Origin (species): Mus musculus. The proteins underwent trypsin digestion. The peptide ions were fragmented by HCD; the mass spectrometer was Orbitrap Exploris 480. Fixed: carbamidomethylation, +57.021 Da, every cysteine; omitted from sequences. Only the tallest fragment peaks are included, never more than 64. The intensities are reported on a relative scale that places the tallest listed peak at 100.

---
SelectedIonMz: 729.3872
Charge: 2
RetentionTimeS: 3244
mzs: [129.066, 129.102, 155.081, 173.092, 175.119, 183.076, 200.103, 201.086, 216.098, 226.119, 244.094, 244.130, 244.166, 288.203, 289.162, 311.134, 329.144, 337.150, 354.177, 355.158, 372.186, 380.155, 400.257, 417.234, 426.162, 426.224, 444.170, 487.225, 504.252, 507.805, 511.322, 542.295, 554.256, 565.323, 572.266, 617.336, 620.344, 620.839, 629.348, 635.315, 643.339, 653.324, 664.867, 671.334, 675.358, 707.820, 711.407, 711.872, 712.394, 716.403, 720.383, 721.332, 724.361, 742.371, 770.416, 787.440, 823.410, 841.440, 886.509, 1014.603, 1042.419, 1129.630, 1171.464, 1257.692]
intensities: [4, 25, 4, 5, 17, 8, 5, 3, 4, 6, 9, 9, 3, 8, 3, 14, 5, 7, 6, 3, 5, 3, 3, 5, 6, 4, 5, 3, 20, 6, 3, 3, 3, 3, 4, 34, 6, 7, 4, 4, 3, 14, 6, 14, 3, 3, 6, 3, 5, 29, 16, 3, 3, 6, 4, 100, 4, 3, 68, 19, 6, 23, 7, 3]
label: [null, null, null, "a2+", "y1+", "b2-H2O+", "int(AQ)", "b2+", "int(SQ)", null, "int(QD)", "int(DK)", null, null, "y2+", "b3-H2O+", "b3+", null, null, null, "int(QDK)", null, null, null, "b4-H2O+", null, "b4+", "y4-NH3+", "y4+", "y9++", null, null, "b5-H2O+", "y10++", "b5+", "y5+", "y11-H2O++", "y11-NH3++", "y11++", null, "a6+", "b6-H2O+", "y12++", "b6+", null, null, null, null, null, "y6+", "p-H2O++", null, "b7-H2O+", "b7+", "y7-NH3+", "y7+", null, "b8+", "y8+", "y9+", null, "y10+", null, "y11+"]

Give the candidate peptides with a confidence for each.
EAQDKVAVLSQNR
Certainty: confident, 99%

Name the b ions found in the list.
b2, b3, b4, b5, b6, b7 and b8.